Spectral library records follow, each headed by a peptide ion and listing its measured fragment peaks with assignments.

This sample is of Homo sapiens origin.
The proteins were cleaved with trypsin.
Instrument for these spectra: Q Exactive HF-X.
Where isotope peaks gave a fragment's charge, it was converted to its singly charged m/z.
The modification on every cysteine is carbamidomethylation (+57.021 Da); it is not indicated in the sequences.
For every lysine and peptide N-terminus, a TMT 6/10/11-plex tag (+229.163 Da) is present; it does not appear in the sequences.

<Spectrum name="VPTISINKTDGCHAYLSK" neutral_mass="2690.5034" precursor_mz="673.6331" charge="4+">
<Mz>110.07 136.08 173.15 209.10 230.17 301.24 329.24 376.28 457.30 463.31 527.34 576.39 640.43 709.45 727.46 739.46 810.49 944.58 947.55 1199.69 1217.72 1311.84 1318.77 1388.74 1412.89 1416.74 1525.80 1527.92 1562.83 1584.94 1653.96 1673.87 1716.98 1744.97 1854.04 1863.00 1882.03 1953.07 2019.12 2691.51</Mz>
<intensity>100 8 6 8 96 40 73 26 10 58 15 45 10 12 17 54 28 6 6 7 6 16 7 8 6 6 6 25 16 17 17 5 38 57 25 25 17 12 53 8</intensity>
<label>"imm(H)" "imm(Y)" "" "int. HA" "whole tag" "a1" "b1" "y1" "" "y2" "b3" "y3" "b4" "b5-H2O" "b5" "y4" "y5" "" "y6" "" "" "b8" "" "" "b9" "" "" "b10" "" "b11" "" "" "a12" "b12" "a13" "" "b13" "b14" "" "parent"</label>
</Spectrum>
Estimated confidence: 99%